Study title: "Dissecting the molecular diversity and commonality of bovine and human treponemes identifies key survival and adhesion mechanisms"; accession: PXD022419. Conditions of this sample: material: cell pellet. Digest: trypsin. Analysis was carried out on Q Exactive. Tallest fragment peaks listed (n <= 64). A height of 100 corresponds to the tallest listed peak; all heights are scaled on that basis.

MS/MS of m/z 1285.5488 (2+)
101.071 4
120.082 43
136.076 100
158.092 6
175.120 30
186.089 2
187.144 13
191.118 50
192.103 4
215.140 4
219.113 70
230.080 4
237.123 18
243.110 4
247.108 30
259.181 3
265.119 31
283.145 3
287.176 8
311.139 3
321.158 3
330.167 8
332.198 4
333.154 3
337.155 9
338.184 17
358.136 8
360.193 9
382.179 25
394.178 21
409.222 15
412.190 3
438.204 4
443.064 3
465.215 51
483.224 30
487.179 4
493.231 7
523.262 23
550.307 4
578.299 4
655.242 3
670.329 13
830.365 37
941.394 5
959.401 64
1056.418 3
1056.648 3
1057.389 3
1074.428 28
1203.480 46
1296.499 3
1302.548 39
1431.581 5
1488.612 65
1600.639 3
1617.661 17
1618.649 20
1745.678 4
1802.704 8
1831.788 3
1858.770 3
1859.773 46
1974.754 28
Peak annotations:
* 175.120 = y1
* 338.184 = y2
* 409.222 = y3
* 523.262 = y4
* 670.329 = y5
* 830.365 = y6
* 959.401 = y7
* 1074.428 = y8
* 1203.480 = y9
* 1302.548 = y10
* 1431.581 = y11
* 1488.612 = y12
* 1617.661 = y13
* 1745.678 = y14
* 1802.704 = y15
* 1859.773 = y16
* 1974.754 = y17
* 219.113 = b2
* 382.179 = b3
* 483.224 = b4
* 158.092 = y1-NH3
* 321.158 = y2-NH3
* 941.394 = y7-H2O
* 1056.418 = y8-H2O
* 1057.389 = y8-NH3
* 1600.639 = y13-NH3
* 465.215 = b4-H2O
* 578.299 = b5-H2O
* 191.118 = a2
* 186.089 = internal-GQ
* 187.144 = internal-TI-CO
* 215.140 = internal-TI
* 230.080 = internal-DGG
* 237.123 = internal-YT-CO
* 243.110 = internal-GGQ
* 247.108 = internal-YT-H2O
* 265.119 = internal-YT
* 283.145 = internal-FY-CO
* 311.139 = internal-FY
* 330.167 = internal-TID
* 333.154 = internal-FNA
* 358.136 = internal-DGGQ
* 394.178 = internal-FYT-H2O
* 412.190 = internal-FYT
* 493.231 = internal-YTID
* 101.071 = Q immonium
* 120.082 = F immonium
* 136.076 = Y immonium
Peptide matches:
#1 AFYTIDGGQEGEVEDEC[Carbamidomethyl]FNAYR	99%
PTMs: carbamidomethylation on C17; Precursor error: +4.9 ppm; Neutral mass: 2569.083 Da